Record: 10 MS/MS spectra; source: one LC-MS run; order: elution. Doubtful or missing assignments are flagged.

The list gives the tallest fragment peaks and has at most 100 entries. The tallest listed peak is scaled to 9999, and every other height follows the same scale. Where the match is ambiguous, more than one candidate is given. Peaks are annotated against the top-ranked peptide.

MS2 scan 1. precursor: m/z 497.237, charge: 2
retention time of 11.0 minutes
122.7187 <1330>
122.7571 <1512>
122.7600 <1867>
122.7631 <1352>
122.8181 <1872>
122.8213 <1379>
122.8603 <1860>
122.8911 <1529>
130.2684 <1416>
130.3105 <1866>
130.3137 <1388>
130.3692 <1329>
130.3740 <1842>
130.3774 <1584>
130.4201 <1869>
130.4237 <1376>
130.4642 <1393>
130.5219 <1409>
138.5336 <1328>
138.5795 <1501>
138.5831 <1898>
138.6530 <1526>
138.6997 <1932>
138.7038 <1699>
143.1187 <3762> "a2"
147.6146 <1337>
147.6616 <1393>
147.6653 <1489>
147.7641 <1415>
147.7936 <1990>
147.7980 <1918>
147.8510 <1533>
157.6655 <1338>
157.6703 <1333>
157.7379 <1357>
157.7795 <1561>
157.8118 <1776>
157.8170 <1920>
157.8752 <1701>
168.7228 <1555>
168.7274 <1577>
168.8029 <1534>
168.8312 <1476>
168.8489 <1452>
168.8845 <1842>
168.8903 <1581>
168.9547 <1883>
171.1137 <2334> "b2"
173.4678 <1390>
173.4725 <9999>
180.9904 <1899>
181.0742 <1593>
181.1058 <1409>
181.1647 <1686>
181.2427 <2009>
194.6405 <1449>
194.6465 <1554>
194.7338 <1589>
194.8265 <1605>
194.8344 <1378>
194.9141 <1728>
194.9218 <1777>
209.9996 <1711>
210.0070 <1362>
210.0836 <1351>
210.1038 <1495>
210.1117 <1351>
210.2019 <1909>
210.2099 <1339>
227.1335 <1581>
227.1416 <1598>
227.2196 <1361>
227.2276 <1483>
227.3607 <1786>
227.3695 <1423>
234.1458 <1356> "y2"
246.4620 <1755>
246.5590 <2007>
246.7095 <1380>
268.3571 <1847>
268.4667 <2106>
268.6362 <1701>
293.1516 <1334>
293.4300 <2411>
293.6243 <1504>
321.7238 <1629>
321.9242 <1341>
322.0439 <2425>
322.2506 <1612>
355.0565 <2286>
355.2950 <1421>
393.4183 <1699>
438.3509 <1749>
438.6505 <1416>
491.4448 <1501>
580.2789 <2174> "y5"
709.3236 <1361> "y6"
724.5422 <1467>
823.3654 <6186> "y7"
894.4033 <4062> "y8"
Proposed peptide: VANEC(+57.02)SVSK, probability 75%

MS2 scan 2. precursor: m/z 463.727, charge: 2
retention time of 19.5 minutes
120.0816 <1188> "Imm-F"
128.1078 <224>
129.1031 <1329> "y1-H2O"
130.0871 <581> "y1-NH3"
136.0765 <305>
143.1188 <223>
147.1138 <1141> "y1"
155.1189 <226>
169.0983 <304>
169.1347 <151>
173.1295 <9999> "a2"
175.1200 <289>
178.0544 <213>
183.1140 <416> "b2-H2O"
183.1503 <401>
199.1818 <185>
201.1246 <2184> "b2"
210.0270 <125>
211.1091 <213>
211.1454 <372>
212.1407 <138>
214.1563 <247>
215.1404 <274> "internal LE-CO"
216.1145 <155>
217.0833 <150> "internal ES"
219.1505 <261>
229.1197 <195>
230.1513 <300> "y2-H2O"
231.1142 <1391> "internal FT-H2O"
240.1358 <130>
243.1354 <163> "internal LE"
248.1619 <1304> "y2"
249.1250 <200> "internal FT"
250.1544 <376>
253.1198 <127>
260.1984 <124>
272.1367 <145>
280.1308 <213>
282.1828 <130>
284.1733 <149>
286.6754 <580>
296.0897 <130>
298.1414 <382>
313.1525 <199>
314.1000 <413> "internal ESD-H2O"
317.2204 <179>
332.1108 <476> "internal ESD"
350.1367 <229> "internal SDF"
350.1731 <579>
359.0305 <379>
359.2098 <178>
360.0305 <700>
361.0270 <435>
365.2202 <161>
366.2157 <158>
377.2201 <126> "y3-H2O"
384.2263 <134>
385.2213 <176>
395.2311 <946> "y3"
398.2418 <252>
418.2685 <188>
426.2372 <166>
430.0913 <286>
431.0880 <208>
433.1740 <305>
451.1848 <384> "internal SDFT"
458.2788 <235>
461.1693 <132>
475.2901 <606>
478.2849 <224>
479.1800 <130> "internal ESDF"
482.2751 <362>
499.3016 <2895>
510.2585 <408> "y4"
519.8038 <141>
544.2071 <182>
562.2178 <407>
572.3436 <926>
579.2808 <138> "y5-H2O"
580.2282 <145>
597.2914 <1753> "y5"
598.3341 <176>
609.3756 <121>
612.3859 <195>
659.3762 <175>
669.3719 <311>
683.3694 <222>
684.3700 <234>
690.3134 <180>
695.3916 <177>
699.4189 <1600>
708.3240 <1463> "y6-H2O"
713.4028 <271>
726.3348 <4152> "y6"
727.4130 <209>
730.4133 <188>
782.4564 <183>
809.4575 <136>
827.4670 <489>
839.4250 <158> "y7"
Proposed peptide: SLESDFTK, probability 99%
Modified residues: none
Formula: C40H63N9O16
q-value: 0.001
Protein match: DNA-directed RNA polymerase subunit beta (rpoB, Q1Q128)
Protein positions: 280-287
Species: Kuenenia stuttgartiensis

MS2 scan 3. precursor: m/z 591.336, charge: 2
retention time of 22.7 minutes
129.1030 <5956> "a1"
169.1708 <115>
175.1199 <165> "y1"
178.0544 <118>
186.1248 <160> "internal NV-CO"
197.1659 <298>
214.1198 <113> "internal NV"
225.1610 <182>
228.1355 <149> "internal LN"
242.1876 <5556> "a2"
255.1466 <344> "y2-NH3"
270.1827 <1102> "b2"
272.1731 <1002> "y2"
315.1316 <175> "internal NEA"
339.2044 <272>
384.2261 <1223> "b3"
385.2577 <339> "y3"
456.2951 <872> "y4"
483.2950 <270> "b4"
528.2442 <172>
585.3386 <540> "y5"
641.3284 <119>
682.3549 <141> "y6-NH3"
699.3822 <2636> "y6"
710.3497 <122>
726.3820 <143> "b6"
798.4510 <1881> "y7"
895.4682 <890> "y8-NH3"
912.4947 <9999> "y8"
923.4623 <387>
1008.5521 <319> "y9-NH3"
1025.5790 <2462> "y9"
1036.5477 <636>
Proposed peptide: (+57.02)-VLNVNEALPR, probability 85%
Modified residues: carbamidomethylation on the N-terminus
Formula: C51H88N16O16
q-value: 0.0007
Protein match: RNA binding protein (rdb1, Q1PYP7)
Protein positions: 71-80
Species: Kuenenia stuttgartiensis

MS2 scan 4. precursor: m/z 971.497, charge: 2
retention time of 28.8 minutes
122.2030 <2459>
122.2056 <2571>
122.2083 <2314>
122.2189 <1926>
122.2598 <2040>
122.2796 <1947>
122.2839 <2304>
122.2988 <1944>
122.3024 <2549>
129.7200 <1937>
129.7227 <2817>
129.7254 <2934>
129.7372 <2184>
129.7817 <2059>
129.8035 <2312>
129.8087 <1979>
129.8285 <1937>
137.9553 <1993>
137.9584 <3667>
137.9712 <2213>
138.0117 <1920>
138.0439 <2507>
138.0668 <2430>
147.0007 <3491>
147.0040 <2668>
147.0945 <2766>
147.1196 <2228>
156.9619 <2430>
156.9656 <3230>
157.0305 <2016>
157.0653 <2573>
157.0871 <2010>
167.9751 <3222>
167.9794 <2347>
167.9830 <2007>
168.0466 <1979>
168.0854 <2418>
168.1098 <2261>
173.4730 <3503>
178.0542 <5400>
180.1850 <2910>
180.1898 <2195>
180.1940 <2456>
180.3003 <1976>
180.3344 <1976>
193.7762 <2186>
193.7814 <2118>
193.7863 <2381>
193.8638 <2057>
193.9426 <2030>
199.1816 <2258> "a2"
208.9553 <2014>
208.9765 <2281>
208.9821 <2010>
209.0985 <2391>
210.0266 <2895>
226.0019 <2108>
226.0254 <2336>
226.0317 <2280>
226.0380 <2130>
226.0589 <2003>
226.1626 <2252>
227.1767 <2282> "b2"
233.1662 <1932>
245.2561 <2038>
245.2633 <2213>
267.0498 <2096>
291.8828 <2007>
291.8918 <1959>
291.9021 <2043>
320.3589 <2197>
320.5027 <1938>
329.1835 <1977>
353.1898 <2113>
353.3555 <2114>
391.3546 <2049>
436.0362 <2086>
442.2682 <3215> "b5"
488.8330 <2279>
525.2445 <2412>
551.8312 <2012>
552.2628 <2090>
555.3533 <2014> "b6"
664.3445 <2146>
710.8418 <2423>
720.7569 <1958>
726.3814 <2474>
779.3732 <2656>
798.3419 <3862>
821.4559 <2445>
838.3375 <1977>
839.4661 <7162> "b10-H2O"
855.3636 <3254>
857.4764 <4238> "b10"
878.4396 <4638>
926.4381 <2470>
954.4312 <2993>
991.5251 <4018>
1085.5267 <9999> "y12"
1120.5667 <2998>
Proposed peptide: LITGGLGSSAPGNAANGTDGVL, probability 60%

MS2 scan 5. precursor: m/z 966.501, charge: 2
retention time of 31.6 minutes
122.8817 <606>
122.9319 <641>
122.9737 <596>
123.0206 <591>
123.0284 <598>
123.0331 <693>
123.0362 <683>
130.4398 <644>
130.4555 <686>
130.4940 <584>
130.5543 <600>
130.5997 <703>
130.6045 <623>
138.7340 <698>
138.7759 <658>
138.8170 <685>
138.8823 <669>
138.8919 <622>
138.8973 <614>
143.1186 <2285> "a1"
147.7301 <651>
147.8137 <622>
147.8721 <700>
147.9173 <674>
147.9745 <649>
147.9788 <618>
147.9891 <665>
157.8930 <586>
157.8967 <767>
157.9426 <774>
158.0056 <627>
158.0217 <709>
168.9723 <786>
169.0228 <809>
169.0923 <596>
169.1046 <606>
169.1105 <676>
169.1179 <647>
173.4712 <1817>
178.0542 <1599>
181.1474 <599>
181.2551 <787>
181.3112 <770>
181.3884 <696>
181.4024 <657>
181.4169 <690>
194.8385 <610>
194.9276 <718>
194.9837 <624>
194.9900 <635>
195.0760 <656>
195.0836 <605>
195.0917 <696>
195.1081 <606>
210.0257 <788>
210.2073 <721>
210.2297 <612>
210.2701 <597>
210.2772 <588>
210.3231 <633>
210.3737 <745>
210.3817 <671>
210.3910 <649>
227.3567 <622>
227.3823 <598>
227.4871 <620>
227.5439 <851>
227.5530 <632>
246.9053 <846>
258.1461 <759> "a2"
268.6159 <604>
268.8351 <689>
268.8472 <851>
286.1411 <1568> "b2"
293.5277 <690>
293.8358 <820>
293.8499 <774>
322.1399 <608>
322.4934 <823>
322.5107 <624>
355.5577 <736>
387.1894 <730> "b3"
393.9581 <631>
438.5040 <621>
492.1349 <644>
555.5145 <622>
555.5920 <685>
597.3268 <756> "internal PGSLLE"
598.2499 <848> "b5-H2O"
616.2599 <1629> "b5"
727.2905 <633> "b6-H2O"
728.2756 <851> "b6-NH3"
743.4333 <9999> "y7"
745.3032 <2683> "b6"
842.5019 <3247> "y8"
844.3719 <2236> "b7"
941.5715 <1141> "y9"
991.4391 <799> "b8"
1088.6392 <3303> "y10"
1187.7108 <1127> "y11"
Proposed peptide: (+57.02)-LDTNDEVFVVPGSLLEK, probability 70%

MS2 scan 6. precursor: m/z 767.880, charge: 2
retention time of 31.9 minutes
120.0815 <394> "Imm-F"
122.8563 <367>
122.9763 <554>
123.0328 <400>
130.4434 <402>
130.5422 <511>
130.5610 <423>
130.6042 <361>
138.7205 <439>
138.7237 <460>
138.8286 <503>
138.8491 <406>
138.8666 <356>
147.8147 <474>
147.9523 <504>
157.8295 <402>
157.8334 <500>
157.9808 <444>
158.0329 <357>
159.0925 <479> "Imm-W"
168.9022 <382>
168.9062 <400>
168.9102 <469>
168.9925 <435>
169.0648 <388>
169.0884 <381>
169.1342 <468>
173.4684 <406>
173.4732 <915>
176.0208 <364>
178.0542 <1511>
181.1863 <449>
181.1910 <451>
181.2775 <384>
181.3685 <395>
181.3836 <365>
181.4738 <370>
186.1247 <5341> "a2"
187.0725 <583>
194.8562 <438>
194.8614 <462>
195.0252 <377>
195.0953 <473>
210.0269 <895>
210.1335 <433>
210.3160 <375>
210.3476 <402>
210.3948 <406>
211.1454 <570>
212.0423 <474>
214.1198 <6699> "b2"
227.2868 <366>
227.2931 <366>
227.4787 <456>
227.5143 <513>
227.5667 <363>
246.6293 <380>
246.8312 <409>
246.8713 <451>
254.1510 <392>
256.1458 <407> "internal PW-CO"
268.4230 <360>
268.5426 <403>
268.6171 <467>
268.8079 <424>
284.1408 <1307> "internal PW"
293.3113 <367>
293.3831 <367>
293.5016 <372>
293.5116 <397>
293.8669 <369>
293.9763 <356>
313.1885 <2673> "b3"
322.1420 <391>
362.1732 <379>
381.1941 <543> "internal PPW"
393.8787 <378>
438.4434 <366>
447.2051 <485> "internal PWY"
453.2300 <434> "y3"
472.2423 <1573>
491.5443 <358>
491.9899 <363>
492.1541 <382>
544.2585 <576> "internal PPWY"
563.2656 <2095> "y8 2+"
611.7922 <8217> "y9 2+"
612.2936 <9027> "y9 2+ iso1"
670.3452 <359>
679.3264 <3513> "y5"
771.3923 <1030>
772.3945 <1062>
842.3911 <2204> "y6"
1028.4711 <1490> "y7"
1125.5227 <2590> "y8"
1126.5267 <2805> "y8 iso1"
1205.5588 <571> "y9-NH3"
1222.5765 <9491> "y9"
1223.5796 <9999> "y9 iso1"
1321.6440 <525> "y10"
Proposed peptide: NVVPPWYPEMFR, probability 99%
Modified residues: none
Formula: C74H103N17O17S
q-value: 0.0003
Protein match: Putative hydroxylamine oxidoreductase hao (hao, Q1Q5N7)
Protein positions: 208-219
Species: Kuenenia stuttgartiensis

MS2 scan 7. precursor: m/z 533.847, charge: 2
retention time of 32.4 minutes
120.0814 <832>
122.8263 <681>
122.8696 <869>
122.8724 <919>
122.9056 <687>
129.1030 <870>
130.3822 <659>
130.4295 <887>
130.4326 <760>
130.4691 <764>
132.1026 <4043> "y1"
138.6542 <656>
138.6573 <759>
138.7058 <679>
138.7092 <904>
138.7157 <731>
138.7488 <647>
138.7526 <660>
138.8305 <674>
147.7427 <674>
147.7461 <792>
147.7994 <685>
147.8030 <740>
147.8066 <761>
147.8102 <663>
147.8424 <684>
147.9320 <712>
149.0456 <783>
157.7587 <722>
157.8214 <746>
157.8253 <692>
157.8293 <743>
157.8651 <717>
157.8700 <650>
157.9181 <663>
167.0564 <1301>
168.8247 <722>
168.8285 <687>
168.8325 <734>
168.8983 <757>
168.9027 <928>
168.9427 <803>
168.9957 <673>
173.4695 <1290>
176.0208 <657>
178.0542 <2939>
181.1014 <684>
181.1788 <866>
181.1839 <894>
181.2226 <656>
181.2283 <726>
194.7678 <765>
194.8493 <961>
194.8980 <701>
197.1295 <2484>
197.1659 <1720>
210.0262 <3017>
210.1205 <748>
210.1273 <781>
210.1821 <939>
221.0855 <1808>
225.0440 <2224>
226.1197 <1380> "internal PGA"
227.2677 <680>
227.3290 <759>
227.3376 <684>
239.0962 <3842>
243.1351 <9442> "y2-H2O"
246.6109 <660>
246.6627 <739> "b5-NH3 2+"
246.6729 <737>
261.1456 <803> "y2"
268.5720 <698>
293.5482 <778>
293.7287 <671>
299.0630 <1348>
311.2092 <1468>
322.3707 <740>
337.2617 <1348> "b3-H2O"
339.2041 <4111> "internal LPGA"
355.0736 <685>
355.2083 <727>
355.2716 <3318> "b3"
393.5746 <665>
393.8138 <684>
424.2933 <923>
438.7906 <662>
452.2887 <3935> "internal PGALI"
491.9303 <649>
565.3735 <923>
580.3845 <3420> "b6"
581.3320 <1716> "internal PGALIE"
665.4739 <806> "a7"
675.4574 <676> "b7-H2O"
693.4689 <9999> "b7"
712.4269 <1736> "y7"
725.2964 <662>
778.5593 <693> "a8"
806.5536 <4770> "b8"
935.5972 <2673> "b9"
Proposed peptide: KLLPGALIEL, probability 98%
Modified residues: none
Formula: C51H91N11O13
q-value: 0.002

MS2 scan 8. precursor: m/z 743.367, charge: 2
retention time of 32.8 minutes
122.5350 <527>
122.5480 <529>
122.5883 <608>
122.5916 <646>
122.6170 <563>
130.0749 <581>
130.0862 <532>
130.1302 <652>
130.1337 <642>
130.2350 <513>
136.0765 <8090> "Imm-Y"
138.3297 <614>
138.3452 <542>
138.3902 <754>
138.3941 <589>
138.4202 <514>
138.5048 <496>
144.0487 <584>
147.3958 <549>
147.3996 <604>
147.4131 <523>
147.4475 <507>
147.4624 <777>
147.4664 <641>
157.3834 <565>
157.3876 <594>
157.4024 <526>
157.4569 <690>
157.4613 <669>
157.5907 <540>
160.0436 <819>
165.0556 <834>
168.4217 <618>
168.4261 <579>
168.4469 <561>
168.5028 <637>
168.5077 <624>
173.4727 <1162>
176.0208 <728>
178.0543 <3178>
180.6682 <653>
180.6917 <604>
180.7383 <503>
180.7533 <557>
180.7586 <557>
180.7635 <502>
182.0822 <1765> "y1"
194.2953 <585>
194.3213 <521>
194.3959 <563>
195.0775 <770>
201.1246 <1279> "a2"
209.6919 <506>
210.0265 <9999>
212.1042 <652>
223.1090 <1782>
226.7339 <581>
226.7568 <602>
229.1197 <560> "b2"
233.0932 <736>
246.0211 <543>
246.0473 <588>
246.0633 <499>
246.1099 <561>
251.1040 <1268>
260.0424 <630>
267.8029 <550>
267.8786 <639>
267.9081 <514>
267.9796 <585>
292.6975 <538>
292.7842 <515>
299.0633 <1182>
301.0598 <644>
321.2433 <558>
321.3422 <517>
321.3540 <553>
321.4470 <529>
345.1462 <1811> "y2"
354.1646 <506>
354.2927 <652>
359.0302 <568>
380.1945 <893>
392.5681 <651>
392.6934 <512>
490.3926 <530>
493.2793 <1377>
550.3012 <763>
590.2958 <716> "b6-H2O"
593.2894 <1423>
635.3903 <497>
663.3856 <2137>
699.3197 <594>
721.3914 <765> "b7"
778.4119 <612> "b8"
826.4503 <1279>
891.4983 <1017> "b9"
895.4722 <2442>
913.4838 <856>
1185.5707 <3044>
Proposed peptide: EVPPNALGLYSYY, probability 85%
Modified residues: none
Formula: C71H100N14O21
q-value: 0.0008
Protein match: Glutamate synthase (NADPH) large chain (KsCSTR_24380, Q1Q3W5)
Protein positions: 456-468
Species: Kuenenia stuttgartiensis

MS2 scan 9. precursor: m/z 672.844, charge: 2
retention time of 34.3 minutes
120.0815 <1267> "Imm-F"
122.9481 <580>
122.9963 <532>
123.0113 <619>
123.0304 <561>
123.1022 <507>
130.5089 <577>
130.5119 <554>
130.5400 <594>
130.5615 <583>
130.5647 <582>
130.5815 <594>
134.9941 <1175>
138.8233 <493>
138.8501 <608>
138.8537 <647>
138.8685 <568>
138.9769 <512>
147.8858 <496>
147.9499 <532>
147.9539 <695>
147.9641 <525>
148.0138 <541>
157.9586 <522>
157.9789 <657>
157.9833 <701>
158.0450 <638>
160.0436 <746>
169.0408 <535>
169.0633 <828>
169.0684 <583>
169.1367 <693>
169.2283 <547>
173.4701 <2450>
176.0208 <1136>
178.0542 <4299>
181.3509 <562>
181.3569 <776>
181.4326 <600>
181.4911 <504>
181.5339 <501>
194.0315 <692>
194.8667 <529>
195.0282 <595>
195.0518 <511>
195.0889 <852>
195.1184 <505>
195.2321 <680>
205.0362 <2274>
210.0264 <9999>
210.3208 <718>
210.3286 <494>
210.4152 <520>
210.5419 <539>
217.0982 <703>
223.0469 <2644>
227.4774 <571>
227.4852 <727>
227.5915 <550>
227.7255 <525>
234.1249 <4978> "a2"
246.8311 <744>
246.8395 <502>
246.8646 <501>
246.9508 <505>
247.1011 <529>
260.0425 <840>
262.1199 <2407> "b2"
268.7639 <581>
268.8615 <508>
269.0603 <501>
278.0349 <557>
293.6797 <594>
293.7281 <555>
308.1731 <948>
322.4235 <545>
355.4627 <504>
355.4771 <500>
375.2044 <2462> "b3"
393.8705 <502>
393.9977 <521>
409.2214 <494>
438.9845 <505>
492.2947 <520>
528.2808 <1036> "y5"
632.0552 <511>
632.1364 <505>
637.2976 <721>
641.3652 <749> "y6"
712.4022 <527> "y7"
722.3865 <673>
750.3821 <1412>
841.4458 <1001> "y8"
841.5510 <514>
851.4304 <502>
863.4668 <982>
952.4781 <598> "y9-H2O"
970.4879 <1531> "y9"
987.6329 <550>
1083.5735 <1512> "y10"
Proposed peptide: NFLEEAIGHLTT, probability 99%
Modified residues: none
Formula: C60H93N15O20
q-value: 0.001
Protein match: Large ribosomal subunit protein uL5 (rplE, Q1Q145)
Protein positions: 56-67
Species: Kuenenia stuttgartiensis

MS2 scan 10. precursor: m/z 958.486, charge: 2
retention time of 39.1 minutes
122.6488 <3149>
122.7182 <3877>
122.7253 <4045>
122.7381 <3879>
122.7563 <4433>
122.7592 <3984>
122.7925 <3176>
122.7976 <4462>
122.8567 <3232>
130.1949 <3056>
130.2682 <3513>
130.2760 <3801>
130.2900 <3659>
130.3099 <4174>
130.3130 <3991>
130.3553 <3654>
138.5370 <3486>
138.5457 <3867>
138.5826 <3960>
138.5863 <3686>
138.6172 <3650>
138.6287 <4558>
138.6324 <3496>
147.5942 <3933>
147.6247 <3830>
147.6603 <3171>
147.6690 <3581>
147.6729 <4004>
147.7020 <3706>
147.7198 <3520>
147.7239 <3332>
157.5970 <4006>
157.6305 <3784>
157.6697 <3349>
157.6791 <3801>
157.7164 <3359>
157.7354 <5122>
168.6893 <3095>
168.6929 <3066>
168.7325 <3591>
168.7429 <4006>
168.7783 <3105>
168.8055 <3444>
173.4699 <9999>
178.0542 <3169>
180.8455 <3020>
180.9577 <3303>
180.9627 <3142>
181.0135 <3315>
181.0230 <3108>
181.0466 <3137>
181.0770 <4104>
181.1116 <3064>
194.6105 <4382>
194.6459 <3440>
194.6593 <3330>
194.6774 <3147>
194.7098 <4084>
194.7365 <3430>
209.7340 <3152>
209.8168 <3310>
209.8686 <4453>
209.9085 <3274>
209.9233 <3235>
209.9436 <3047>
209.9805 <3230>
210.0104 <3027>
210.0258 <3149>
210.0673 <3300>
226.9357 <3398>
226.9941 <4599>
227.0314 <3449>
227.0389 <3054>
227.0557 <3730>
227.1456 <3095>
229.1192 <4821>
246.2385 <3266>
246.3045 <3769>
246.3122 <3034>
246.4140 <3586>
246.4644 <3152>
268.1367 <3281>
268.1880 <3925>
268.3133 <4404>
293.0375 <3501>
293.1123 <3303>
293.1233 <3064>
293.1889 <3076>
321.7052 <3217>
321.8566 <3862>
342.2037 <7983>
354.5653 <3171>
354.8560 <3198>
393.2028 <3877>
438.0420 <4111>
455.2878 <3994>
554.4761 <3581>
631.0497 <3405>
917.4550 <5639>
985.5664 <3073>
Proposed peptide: no peptide assigned

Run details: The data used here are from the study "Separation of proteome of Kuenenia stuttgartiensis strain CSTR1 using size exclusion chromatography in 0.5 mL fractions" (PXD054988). Sample source (organism): Candidatus Kuenenia stuttgartensis. Experimental condition: run type: fraction series; strain: CSTR1; material: cell extract; extract: size exclusion fraction F4 (0.5 mL); fraction: F4. The protein sample was treated with trypsin for digestion. The instrument in this experiment was Orbitrap Fusion; ions were fragmented by HCD.